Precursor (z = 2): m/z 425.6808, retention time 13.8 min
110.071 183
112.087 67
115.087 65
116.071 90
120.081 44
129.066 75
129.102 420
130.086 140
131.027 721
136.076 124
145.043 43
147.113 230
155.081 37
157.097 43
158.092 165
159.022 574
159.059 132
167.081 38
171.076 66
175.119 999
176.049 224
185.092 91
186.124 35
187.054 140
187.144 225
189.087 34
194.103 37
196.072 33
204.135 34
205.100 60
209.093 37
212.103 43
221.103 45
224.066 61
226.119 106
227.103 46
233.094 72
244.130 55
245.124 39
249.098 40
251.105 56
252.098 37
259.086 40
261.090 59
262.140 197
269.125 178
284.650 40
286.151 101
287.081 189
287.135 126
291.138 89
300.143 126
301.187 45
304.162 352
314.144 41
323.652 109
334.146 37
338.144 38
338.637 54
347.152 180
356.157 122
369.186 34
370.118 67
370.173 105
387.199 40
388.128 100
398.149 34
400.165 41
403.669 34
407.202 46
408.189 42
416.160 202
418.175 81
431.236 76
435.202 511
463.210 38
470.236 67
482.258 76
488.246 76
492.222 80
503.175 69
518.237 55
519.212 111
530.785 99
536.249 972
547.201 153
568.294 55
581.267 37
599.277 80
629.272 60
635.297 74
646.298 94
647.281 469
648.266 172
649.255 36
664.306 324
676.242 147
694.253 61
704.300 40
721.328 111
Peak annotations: no assignments
First choice: unknown
Observed mass: 849.347 Da

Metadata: The biological source of the sample is Homo sapiens. Recorded for this sample: strain: HEK293T; material: cells; genotype: overexpression of Flag-tagged Amuc_2172; treatment: bait: Flag-Amuc_2172; extract: anti-Flag immunoprecipitation. enzyme=trypsin. Data were collected with HCD fragmentation on Orbitrap Fusion Lumos.